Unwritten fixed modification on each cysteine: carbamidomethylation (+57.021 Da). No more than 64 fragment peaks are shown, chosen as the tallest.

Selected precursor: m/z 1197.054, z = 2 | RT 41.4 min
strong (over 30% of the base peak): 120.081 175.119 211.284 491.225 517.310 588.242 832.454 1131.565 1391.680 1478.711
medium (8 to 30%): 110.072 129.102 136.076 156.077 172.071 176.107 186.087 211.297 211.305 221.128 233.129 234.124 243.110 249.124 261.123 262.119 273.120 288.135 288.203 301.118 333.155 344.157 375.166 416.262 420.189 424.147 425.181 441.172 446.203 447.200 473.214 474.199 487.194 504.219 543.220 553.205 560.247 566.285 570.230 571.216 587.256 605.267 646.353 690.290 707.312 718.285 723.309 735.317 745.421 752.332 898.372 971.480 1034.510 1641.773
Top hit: FTGNANFYSPYPSDSVETQIR
Conf.: 99%
Matched intensity: 71%; Protein: Uncharacterized protein (BOX15_Mlig008774g1, A0A267G2B0); Protein positions: 133-153; Organism: Macrostomum lignano; Precursor neutral mass: 2392.093 Da; Order not fixed by the main ion series: F1-T2, G3-N4, P10-Y11, S13-D14
Fragment assignments: {"y1": 175.119, "y2": 288.203, "y3": 416.262, "y4": 517.310, "y5": 646.353, "y6": 745.421, "y7": 832.454, "y9": 1034.510, "y10": 1131.565, "y10^2": 566.285, "y12": 1391.680, "y13": 1478.711, "y14": 1641.773, "b2": 249.124, "b4": 420.189, "b5": 491.225, "b6": 605.267, "b7": 752.332, "b3-H2O": 288.135, "b5-H2O": 473.214, "b5-NH3": 474.199, "b6-H2O": 587.256, "b6-NH3": 588.242, "b7-NH3": 735.317, "b8-NH3": 898.372, "a2": 221.128, "int GN": 172.071, "int NA": 186.087, "int PY-CO": 233.129, "int NF-CO": 234.124, "int GNA": 243.110, "int PY": 261.123, "int NF": 262.119, "int TGN": 273.120, "int ANF": 333.155, "int TGNA": 344.157, "int NFY": 425.181, "int NANF": 447.200, "immonium F": 120.081, "immonium Y": 136.076}

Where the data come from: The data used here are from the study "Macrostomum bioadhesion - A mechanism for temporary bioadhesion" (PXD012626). The origin of the sample is Macrostomum lignano. Digestion enzyme: trypsin. These are HCD spectra acquired on Q Exactive.